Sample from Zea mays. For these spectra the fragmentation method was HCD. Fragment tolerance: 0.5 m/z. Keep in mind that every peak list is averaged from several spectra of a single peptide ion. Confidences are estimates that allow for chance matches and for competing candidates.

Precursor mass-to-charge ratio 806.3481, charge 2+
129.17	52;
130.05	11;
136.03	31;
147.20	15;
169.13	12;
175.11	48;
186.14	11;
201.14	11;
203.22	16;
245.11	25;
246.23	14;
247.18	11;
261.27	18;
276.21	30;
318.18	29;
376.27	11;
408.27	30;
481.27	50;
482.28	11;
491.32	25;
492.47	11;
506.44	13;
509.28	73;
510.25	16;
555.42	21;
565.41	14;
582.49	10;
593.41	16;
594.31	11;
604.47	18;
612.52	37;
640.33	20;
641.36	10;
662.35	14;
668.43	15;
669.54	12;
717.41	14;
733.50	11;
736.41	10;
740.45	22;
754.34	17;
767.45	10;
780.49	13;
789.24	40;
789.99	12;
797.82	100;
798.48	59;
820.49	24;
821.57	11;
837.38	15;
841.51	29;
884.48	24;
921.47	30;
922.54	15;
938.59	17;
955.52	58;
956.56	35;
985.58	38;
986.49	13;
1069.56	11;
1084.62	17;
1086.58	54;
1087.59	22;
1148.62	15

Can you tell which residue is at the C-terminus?
R, arginine.

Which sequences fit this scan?
C[Carbamidomethyl]LDHMNTFSTETR
ID confidence: almost certain
Could also be: none

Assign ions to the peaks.
ion	m/z
y1	175.11
y2	276.21
y4	506.44
y5	593.41
b10^2+	604.47
y10^2+	612.52
y6	740.45
b6-17	754.34
p-18^2+	797.82
y7	841.51
y8	955.52
y8 isotope	956.56
y9-17	1069.56
y9	1086.58
y9 isotope	1087.59

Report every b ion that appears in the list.
b10.

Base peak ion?
The identity of the m/z 797.82 peak is p-18^2+: the whole peptide after loss of water.

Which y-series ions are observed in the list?
y1, y2, y4, y5, y6, y7, y8, y9 and y10.

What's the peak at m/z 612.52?
m/z 612.52 is y10^2+: the last 10 residues (HMNTFSTETR), charge 2+.